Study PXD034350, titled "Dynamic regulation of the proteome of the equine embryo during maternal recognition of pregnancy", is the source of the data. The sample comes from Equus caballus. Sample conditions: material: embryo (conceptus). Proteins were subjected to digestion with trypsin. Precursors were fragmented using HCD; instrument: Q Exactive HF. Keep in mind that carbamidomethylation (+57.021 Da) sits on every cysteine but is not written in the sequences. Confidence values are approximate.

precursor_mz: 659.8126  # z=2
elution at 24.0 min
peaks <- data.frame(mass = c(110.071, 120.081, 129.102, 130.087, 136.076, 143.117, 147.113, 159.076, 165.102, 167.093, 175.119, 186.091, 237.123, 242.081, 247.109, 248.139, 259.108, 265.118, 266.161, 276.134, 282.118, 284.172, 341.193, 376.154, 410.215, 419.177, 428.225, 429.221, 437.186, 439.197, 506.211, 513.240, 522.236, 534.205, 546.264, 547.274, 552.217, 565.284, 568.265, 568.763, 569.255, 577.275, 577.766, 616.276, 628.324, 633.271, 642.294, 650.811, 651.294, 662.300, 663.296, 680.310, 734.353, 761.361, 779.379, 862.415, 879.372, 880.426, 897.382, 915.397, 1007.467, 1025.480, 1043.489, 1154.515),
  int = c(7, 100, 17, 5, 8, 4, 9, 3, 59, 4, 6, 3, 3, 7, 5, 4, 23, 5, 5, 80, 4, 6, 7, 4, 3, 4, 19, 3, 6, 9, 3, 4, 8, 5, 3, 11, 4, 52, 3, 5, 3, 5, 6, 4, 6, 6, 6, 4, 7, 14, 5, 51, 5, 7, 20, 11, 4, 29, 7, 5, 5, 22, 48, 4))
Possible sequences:
1. FQYTVN(+0.98)HSGHK - 99%
Mods: deamidation on N6; Elemental formula: C59H83N17O18; Mass error: +0.3 ppm; Share of listed intensity explained: 78%; Cleavages seen: 9 of 10; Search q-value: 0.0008; Order not fixed by the main ion series: F1-Q2
Peak labels: 110.071: imm. H, 120.081: imm. F, 129.102: y1-H2O, 130.087: y1-NH3, 136.076: imm. Y, 147.113: y1, 237.123: YT-CO internal, 247.109: YT-H2O internal, 248.139: a2, 259.108: b2-NH3, 265.118: YT internal, 266.161: y2-H2O, 276.134: b2, 282.118: HSG internal, 284.172: y2, 341.193: y3, 410.215: y4-H2O, 419.177: HSGH internal, 428.225: y4, 439.197: b3, 513.240: y9-H2O(2+), 522.236: b4-H2O, 547.274: y5-H2O, 565.284: y5, 577.275: y10-H2O(2+), 577.766: y10-NH3(2+), 650.811: precursor-H2O(2+), 651.294: precursor-NH3(2+), 662.300: y6-H2O, 680.310: y6, 761.361: y7-H2O, 779.379: y7, 862.415: y8-H2O, 880.426: y8, 1025.480: y9-H2O, 1043.489: y9